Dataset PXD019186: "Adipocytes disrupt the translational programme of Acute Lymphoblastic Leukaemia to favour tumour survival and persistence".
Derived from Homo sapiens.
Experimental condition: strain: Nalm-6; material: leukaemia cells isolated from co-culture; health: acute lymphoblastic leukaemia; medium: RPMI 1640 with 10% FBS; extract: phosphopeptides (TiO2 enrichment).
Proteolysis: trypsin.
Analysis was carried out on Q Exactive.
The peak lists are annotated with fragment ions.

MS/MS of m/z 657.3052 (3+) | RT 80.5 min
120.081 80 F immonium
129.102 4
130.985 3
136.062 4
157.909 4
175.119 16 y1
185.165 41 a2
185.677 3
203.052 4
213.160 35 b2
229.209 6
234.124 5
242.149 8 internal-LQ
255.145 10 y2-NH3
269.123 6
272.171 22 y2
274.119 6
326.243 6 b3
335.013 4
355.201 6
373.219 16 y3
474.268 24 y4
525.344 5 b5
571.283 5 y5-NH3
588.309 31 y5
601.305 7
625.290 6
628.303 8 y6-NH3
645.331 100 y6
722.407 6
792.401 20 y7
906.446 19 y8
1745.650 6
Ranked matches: {"VLLQAS[Phospho]QDENFGNTTPR": "99%"}
Error: -0.2 ppm
Share of listed intensity explained: 85%
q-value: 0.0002
From protein: Nuclear pore complex protein Nup107 (NUP107, P57740)
Observed mass: 1968.894 Da